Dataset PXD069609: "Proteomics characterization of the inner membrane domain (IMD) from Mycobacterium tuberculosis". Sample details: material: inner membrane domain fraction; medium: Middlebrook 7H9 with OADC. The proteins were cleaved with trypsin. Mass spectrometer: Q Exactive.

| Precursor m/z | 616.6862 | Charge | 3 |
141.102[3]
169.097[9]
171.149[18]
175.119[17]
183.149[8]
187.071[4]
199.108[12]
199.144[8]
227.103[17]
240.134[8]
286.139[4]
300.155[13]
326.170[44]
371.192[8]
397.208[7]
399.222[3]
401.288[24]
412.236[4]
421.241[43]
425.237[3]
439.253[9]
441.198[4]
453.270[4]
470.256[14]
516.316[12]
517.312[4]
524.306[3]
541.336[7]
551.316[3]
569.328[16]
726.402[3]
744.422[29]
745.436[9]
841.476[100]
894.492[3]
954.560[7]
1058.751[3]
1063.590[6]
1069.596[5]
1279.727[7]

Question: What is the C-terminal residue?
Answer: R = arginine.

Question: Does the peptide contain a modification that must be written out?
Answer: No, none.

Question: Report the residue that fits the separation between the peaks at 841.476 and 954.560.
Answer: For a gap of 113.084, the match is leucine or isoleucine (L/I), with residue mass 113.084.

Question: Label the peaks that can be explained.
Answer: 141.102 = internal AP-CO, 169.097 = internal AP, 171.149 = a2, 175.119 = y1, 187.071 = internal GE, 199.108 = internal PE-CO, 199.144 = b2, 227.103 = internal PE, 286.139 = internal VGE, 300.155 = internal GEL, 326.170 = internal PLD, 371.192 = internal GELA, 397.208 = internal APLD, 399.222 = internal VGEL, 401.288 = y3, 412.236 = y7-H2O++, 421.241 = y7++, 439.253 = internal PLDL, 441.198 = internal PEVD, 516.316 = y4, 517.312 = y4 iso1, 541.336 = a6, 551.316 = b6-H2O, 569.328 = b6, 744.422 = y6, 745.436 = y6 iso1, 841.476 = y7, 894.492 = b9, 954.560 = y8, 1069.596 = y9, 1279.727 = y11

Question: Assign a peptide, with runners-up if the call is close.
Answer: VVGELAPLDLPEVDLLR (very strong)